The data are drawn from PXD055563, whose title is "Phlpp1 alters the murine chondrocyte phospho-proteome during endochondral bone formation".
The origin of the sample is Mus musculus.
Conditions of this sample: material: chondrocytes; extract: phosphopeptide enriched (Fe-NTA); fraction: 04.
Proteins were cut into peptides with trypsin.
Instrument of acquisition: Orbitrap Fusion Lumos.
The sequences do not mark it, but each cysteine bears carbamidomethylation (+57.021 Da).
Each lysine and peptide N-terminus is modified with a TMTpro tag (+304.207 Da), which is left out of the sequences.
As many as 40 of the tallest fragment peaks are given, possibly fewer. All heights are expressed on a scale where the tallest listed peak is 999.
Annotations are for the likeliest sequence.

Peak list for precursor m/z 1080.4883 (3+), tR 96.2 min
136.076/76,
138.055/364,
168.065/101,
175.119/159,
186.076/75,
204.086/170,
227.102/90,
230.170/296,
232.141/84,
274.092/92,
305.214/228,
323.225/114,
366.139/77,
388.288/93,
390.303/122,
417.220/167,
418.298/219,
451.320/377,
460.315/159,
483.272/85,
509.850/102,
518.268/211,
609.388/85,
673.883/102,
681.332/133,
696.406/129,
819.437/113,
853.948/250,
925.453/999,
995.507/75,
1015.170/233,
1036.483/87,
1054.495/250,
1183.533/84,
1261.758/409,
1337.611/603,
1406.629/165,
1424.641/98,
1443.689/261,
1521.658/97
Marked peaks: 136.076 (imm(Y)); 175.119 (y1); 227.102 (int(EP)); 232.141 (y2); 305.214 (intact tag); 390.303 (a1); 417.220 (y4); 418.298 (b1); 460.315 (b3-H3PO4 2+); 509.850 (b4-H3PO4 2+); 518.268 (y5); 681.332 (y6); 696.406 (b7-H3PO4 2+); 819.437 (b9-H3PO4 2+); 925.453 (y8); 1036.483 (y9-H2O); 1054.495 (y9); 1183.533 (y10); 1337.611 (y12); 1406.629 (y13-H3PO4); 1521.658 (y14-H3PO4)
Best hit: LKS(+79.97)VEDEMDS(+79.97)PGEEPFYTGQGR - 0.99
Modified residues: phosphorylation on S3 and phosphorylation on S10
Monoisotopic mass: 3238.4428 Da
Precursor error: +0.1 ppm
Intensity explained: 56%
Protein match: Nuclear factor 1 A-type (Nfia, Q02780)
Protein positions: 301-322
Organism: Mus musculus
Measured neutral mass: 3238.443 Da